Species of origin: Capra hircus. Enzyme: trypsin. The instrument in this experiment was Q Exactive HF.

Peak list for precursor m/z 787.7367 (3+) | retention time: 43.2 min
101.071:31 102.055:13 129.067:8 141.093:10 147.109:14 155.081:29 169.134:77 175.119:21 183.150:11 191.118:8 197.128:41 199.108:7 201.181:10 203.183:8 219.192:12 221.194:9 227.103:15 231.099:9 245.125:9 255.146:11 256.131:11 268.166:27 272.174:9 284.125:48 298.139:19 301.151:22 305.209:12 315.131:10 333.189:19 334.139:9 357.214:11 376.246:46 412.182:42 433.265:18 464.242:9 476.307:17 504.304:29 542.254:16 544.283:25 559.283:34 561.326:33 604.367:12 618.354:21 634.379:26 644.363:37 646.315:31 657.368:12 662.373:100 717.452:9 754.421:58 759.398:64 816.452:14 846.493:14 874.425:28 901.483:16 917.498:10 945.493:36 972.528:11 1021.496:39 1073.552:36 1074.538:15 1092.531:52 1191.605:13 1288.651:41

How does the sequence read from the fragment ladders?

Charge 3+ and m/z 787.7367 put the neutral mass of the precursor at 2360.188 Da.

The y ladder begins at 19.018 (water plus a proton) and is read from the C-terminus:
y1 175.119: +156.101 = R
y3 333.189: +158.070 = a gap that could be A + S, or G + T
y5 559.283: +226.094 = a gap that could be E + P
y6 646.315: +87.032 = S
y7 759.398: +113.083 = L/I
y8 874.425: +115.027 = D
y9 1021.496: +147.071 = F
y10 1092.531: +71.035 = A
y11 1191.605: +99.074 = V
y12 1288.651: +97.046 = P
From the final y ion to the full peptide (MH+): 1072.54 = unidentified residues

b series, read from the N-terminus, beginning at a proton (1.007):
b1 376.246: +375.239 = A with the terminal +304.21
b? 504.304: +128.058 = a gap that could be Q, or A + G
b? 561.326: +57.022 = G
b? 662.373: +101.047 = T
b? 816.452: +154.079 = a gap that could be G + P
b? 945.493: +129.041 = E
b? 1073.552: +128.059 = Q

What the steps support is (+304.21)-A(128.058 Da)GT(154.079 Da)EQPVAFDLS(226.094 Da)(158.070 Da)R; they leave the rest open. Any L could be I.

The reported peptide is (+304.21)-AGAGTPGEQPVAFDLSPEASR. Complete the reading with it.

The gap of 128.058 is GA, calculated 128.059.
The gap of 154.079 is PG, calculated 154.074.
The gap of 226.094 is PE, calculated 226.095.
The gap of 158.070 is AS, calculated 158.069.
The whole peptide comes to 2360.192 Da, against 2360.188 measured.

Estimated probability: 0.99
Explained peaks:
ion	m/z
y1	175.119
y3	333.189
y5	559.283
y6	646.315
y7	759.398
y8	874.425
y9	1021.496
y10	1092.531
y11	1191.605
y12	1288.651
b1	376.246
b3	504.304
b4	561.326
b5	662.373
b7	816.452
b8	945.493
b9	1073.552
y2-NH3	245.125
y5-NH3	542.254
b5-H2O	644.363
a5	634.379
a8	917.498
int(GA)	129.067
int(PG)	155.081
int(PV-CO)	169.134
int(PV)	197.128
int(TP)	199.108
int(PE)	227.103
int(GTP)	256.131
int(PVA)	268.166
int(PGE)	284.125
int(PEA)	298.139
int(GEQ)	315.131
int(AFD)	334.139
int(PGEQ)	412.182
Q immonium	101.071
E immonium	102.055